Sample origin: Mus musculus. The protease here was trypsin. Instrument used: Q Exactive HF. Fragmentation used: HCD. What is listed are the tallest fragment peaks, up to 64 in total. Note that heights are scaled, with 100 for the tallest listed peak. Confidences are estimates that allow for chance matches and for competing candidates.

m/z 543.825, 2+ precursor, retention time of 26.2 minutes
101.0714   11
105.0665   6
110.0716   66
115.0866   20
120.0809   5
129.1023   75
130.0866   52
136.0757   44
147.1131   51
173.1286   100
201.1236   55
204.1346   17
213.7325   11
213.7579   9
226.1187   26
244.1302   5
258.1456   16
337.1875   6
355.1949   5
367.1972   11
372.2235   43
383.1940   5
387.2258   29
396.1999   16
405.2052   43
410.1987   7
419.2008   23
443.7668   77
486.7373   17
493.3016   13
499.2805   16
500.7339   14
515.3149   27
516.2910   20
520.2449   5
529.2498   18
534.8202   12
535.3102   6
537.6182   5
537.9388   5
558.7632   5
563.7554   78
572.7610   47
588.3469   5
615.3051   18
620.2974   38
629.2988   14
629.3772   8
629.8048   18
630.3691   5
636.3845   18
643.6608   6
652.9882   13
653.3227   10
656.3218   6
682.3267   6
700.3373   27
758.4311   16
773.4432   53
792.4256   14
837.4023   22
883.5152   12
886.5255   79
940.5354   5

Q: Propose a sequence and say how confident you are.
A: TVLHRIYGK, almost certain

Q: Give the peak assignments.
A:
  110.0716 immonium H
  129.1023 y1-H2O
  130.0866 y1-NH3
  136.0757 immonium Y
  147.1131 y1
  173.1286 a2
  201.1236 b2
  204.1346 y2
  367.1972 y3
  387.2258 y6++
  443.7668 y7++
  493.3016 y8++
  534.8202 prec-H2O++
  535.3102 prec-NH3++
  636.3845 y5
  773.4432 y6
  883.5152 b7
  886.5255 y7
  940.5354 b8